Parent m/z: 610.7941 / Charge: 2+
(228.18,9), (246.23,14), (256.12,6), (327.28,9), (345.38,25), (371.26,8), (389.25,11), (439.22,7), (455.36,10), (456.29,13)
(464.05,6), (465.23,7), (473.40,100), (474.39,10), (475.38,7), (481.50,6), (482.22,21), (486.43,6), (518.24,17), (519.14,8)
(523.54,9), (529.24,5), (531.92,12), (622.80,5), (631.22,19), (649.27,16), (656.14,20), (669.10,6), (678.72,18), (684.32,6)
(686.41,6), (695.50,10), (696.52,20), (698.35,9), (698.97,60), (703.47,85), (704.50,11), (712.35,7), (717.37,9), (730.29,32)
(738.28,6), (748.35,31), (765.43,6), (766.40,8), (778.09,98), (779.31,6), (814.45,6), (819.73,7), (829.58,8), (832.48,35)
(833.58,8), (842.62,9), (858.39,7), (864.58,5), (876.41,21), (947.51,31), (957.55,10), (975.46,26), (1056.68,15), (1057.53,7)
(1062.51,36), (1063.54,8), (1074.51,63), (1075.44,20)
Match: GTDDEMVQVVK
Estimated confidence: near certain
Modified residues: none; Formula: C50H85N13O20S; Monoisotopic mass: 1219.5755 Da; Precursor error: -1.5 ppm; Explained intensity: 63%; Bonds covered: 9 of 10; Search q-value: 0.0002; Source protein: Putative amidase (Bd2708, Q6MJR1); Protein's organism: Bdellovibrio bacteriovorus; Precursor neutral mass: 1219.574 Da; Residues the ladder does not order: G1-T2
Fragment ions: y2-H2O (228.18) | y2 (246.23) | b3-H2O (256.12) | y3-H2O (327.28) | y3 (345.38) | b4-H2O (371.26) | b4 (389.25) | y4-H2O (455.36) | y4-NH3 (456.29) | y4 (473.40) | y4 13C (474.39) | b5 (518.24) | b5 13C (519.14) | y9²⁺ (531.92) | b6-H2O (631.22) | b6 (649.27) | y6-NH3 (686.41) | y6 (703.47) | y6 13C (704.50) | b7-H2O (730.29) | b7 (748.35) | y7-H2O (814.45) | y7 (832.48) | y7 13C (833.58) | b8-H2O (858.39) | b8 (876.41) | y8 (947.51) | b9-H2O (957.55) | b9 (975.46) | y9 (1062.51) | y9 13C (1063.54) | b10 (1074.51) | b10 13C (1075.44)

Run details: Enzymatic digestion was performed using trypsin. Note that fragmentation was by CID. The fragment scans are low resolution (about ±0.5 m/z).